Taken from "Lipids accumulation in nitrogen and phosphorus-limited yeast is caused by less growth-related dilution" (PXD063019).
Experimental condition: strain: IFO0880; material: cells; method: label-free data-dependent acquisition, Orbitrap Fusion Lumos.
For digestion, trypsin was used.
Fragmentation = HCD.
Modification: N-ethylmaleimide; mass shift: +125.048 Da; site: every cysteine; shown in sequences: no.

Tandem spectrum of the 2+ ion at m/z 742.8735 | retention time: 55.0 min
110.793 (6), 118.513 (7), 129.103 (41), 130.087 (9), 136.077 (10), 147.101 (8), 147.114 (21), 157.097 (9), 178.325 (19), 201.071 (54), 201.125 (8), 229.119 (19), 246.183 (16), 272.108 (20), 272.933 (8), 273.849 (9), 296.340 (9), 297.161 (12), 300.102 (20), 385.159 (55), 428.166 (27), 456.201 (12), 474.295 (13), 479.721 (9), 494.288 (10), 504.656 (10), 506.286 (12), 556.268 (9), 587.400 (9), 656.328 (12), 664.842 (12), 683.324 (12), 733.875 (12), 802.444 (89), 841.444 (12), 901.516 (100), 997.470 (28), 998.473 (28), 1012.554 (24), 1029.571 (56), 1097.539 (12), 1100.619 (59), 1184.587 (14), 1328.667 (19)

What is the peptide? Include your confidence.
GVCAQVNDVEVVK
How sure: 0.99
Other possibilities: none close

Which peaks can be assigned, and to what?
147.114 -> y1+ | 246.183 -> y2+ | 474.295 -> y4+ | 802.444 -> y7+ | 901.516 -> y8+ | 1029.571 -> y9+ | 1100.619 -> y10+ | 1328.667 -> y11+ | 664.842 -> y11++ | 157.097 -> b2+ | 385.159 -> b3+ | 456.201 -> b4+ | 683.324 -> b6+ | 130.087 -> y1-NH3+ | 1012.554 -> y9-NH3+ | 506.286 -> y9-H2O++ | 656.328 -> y11-NH3++ | 129.103 -> a2+ | 733.875 -> parent-H2O++ | 201.125 -> internal VE-CO | 229.119 -> internal VE | 272.108 -> internal CA-CO | 300.102 -> internal CA | 428.166 -> internal CAQ

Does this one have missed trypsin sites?
It has none.

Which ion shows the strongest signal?
m/z 901.516 represents y8+, namely the last 8 residues (VNDVEVVK), charge 1+.